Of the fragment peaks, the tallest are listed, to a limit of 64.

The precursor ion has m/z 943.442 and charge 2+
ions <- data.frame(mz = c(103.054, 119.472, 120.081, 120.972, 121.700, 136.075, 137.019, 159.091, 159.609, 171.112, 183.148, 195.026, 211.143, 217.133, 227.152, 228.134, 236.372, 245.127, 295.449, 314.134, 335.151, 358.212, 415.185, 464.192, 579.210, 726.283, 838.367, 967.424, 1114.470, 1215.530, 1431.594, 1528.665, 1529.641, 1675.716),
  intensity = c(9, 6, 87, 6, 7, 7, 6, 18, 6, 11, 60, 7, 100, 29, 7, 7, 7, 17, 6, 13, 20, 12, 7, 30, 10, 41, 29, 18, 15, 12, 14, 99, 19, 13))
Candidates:
1. LPFPTDTFQIFDEC(+57.02)R: very strong
Matched intensity: 82%
Bonds covered: 10 of 14
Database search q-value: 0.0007
Measured neutral mass: 1884.869 Da
Peak annotations: 120.08 is imm(F); 183.15 is a(2); 211.14 is b(2); 217.13 is int. PF-CO; 245.13 is int. PF; 314.13 is int. PTD; 335.15 is y(2); 358.21 is b(3); 464.19 is y(3); 579.21 is y(4); 726.28 is y(5); 838.37 is y(13)(2+); 967.42 is y(7); 1114.47 is y(8); 1215.53 is y(9); 1431.59 is y(11); 1528.67 is y(12); 1675.72 is y(13)

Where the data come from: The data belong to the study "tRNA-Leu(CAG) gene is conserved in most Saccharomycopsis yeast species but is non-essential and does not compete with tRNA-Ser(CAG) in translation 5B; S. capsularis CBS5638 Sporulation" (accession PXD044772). The sample analysed here came from Saccharomycopsis capsularis. The study asks whether the conserved tRNA-Leu(CAG) gene in Saccharomycopsis yeasts causes CUG codons to be read as leucine as well as serine, especially during meiosis and sporulation. This dataset holds label-free proteomics of sporulating Saccharomycopsis capsularis CBS5638 cultures, processed either as column-fractionated peptides or as whole cell lysates. The aim is to detect which amino acid is found at CUG codon sites. Sample details: strain: CBS5638; material: cells; treatment: sporulation; time: 24 days; medium: YM agar. Protease for the digest: trypsin. What were the spectra measured on? Q Exactive. Multiply charged fragments may be listed at their singly charged m/z, since the data were charge-deconvoluted.